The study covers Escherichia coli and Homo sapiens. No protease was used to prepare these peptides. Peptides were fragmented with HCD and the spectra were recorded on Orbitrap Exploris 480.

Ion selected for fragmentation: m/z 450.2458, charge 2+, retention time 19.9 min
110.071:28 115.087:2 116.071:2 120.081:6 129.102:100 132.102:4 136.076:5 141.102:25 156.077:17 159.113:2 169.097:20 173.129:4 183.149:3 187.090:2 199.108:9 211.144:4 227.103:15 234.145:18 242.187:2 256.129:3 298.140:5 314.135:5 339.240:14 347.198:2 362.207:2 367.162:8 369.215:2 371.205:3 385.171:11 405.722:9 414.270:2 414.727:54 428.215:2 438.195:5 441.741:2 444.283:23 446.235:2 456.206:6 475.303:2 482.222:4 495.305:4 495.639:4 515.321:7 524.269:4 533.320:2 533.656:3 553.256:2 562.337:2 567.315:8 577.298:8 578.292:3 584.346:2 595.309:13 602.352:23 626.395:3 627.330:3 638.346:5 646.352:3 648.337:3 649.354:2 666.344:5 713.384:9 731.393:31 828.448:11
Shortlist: {"APESAPLKS": "near certain"}
Mods: none
Molecular formula: C39H66N10O14
Precursor error: +1.2 ppm
Precursor neutral mass: 898.477 Da
Assigned peaks: 234.15 [y2], 444.28 [y4], 515.32 [y5], 602.35 [y6], 731.39 [y7], 828.45 [y8], 414.73 [y8(2+)], 169.10 [b2], 298.14 [b3], 385.17 [b4], 456.21 [b5], 666.34 [b7], 584.35 [y6-H2O], 713.38 [y7-H2O], 405.72 [y8-H2O(2+)], 367.16 [b4-H2O], 438.20 [b5-H2O], 648.34 [b7-H2O], 141.10 [a2], 428.22 [a5], 638.35 [a7], 183.15 [internal PL-CO], 199.11 [internal PE-CO], 211.14 [internal PL], 227.10 [internal PE], 242.19 [internal LK], 256.13 [internal SAP], 314.14 [internal PES], 339.24 [internal PLK], 369.22 [internal SAPL], 482.22 [internal PESAP], 595.31 [internal PESAPL]